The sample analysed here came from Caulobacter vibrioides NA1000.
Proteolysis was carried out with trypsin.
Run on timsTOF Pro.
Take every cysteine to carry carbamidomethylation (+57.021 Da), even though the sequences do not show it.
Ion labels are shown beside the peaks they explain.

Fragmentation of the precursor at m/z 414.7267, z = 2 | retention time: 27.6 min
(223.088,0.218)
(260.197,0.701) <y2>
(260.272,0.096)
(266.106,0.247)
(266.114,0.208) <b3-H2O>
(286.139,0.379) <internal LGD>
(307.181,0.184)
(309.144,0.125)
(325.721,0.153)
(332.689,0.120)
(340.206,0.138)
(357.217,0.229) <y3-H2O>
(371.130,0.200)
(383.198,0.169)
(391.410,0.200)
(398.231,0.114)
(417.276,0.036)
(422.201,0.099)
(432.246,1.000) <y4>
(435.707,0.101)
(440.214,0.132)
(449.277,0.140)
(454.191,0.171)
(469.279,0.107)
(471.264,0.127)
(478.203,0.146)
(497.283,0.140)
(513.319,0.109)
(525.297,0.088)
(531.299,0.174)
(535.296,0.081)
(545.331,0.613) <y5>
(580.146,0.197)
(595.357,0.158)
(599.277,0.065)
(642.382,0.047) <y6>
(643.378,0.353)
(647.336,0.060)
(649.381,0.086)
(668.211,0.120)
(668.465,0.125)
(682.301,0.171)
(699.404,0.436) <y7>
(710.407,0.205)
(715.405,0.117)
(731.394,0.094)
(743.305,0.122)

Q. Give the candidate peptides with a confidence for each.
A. EGPLGDLK, 99%